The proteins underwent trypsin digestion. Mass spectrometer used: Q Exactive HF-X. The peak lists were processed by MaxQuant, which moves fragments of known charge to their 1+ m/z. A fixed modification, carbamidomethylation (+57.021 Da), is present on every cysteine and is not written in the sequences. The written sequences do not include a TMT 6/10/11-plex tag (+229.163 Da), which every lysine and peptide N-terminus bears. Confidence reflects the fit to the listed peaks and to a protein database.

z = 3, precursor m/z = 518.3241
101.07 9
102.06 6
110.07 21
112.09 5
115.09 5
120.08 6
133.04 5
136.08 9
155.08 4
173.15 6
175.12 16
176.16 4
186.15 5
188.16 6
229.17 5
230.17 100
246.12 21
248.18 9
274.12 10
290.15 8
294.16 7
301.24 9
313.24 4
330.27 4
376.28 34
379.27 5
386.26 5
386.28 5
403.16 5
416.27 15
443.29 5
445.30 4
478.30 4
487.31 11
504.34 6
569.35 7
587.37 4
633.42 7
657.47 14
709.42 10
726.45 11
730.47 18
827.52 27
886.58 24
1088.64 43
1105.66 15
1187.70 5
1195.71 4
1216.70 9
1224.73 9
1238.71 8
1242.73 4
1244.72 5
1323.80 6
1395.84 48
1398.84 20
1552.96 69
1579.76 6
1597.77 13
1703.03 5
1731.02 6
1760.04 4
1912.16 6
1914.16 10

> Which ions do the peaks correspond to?
376.28 = y1 | 633.42 = y4 | 730.47 = y5 | 827.52 = y6 | 569.35 = y9++ | 1224.73 = y10 | 416.27 = b2 | 726.45 = b5 | 709.42 = b5-NH3 | 301.24 = a1 | 1552.96 = precursor | 112.09 = imm. R-NH3 | 230.17 = whole tag

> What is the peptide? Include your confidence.
VSPGRPPGSIK, confident

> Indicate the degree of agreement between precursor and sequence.
Computed m/z 518.3240, giving +0.1 ppm error.

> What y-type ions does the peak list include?
y1, y4, y5, y6, y9 and y10.